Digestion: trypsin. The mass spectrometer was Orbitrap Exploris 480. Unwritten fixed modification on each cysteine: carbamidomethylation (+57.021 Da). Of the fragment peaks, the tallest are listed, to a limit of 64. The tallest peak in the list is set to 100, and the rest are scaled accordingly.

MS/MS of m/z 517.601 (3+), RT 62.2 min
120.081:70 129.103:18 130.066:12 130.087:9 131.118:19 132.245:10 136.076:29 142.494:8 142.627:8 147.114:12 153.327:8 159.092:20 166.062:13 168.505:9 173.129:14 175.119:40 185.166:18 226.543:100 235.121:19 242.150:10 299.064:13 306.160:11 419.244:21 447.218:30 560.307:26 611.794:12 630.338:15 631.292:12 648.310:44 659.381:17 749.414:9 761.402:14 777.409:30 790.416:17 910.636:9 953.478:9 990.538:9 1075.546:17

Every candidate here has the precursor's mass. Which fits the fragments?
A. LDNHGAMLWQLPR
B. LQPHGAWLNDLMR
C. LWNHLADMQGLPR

B
The number of matched b and y ions is 1 for A, 7 for B and 1 for C.

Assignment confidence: 99%
Annotated peaks: 175.119 = y1, 306.160 = y2, 419.244 = y3, 648.310 = y5, 761.402 = y6, 1075.546 = y9, 242.150 = b2, 631.292 = y5-17, 159.092 = W immonium
Another precursor seems to contribute: RPYGVGFLVIGQDK (3+), giving 147.114 = y1, 447.218 = y4, 560.307 = y5, 630.338 = b6, 777.409 = b7